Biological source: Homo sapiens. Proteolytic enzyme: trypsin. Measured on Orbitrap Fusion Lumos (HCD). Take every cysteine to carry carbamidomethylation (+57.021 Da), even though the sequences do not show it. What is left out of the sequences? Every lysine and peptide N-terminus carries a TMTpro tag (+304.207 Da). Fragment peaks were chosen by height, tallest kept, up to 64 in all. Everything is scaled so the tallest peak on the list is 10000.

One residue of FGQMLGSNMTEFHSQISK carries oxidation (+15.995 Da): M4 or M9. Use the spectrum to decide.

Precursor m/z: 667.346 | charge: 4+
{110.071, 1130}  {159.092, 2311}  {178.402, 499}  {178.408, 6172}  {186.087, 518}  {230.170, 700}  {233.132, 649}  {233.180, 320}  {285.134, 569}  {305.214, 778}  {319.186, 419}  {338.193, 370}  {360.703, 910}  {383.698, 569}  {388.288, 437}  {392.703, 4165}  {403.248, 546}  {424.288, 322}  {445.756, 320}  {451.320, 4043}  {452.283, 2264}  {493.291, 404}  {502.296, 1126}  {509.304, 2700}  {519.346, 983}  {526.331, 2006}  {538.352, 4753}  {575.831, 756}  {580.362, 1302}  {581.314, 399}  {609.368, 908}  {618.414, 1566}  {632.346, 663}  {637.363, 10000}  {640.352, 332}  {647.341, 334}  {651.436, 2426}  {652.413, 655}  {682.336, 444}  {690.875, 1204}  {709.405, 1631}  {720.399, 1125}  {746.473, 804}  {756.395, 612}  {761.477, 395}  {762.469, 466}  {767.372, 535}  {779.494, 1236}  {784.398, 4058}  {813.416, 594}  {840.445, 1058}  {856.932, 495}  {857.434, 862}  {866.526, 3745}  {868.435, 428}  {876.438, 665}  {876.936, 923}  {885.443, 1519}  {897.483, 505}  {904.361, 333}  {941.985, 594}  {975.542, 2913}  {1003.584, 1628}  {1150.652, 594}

Compatible with y10^2 at 756.395, b4 at 784.398 and y13^2 at 885.443: M4. Not compatible: M9. M4 carries the modification: FGQM(+15.99)LGSNMTEFHSQISK.

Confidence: 0.99
Fragment ions:
451.32,y1
538.35,y2
651.44,y3
779.49,y4
866.53,y5
1003.58,y6
502.30,y6^2
1150.65,y7
575.83,y7^2
640.35,y8^2
690.88,y9^2
756.40,y10^2
813.42,y11^2
856.93,y12^2
885.44,y13^2
941.99,y14^2
452.28,b1
509.30,b2
637.36,b3
784.40,b4
897.48,b5
761.48,y4-H2O
762.47,y4-NH3
493.29,y6-H2O^2
876.44,y13-H2O^2
876.94,y13-NH3^2
720.40,b4-CH4SO
767.37,b4-NH3
424.29,a1
609.37,a3
186.09,internal GQ
285.13,internal FH
110.07,Imm-H
305.21,whole tag
857.43,y12^2+i